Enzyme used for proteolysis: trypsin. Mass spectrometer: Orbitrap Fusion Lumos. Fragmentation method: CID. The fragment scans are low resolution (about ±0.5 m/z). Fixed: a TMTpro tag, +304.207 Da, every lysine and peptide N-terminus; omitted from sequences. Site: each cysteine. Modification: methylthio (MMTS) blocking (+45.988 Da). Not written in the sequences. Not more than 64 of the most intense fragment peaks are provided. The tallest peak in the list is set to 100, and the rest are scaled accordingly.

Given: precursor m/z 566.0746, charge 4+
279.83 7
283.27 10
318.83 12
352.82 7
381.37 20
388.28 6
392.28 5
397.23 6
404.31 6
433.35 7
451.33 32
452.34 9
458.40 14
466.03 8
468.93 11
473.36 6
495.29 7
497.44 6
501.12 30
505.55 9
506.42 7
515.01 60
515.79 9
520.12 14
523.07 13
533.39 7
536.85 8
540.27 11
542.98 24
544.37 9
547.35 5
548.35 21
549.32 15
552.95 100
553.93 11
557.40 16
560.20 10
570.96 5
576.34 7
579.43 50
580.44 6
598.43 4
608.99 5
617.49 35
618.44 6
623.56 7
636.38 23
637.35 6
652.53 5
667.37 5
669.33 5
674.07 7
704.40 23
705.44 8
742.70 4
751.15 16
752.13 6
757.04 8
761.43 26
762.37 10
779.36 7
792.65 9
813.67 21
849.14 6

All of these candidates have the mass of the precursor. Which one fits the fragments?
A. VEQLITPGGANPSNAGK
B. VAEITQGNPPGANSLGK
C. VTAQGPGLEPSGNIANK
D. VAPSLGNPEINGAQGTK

C fits best. Count of matched b and y ions: 6 for A, 2 for B, 14 for C and 4 for D.

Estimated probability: 0.99
Fragment annotation: {"552.95": "y8^2", "515.01": "b8^2", "579.43": "b9^2", "617.49": "y9^2", "451.33": "y1", "761.43": "b5", "636.38": "y3", "704.40": "b4", "548.35": "a3 or y2-17", "813.67": "b14^2", "751.15": "y12^2", "318.83": "y3^2", "762.37": "b5 13C", "283.27": "y2^2", "452.34": "y1 13C", "757.04": "b13^2", "705.44": "b4 13C", "674.07": "y10^2", "576.34": "b3", "637.35": "y3 13C", "404.31": "b1", "849.14": "b15^2", "547.35": "y2-18"}